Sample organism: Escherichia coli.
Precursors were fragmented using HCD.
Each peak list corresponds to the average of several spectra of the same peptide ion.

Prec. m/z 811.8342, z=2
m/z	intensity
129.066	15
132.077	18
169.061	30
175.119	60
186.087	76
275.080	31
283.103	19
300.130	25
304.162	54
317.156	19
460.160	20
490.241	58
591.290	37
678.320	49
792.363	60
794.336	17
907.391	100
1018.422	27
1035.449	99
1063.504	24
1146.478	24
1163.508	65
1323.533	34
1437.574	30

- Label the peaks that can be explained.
  169.06: b2-NH3, 175.12: y1, 186.09: b2, 275.08: internal NC[Carbamidomethyl], 283.10: b3-NH3, 300.13: b3, 304.16: y2, 460.16: b4, 490.24: y3, 591.29: y4, 678.32: y5, 792.36: y6, 907.39: y7, 1018.42: y8-NH3, 1035.45: y8, 1146.48: y9-NH3, 1163.51: y9, 1323.53: y10, 1437.57: y11

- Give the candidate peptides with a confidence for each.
  GQNC[Carbamidomethyl]QQDNSTWER (0.99)

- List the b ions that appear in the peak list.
  b2, b3 and b4.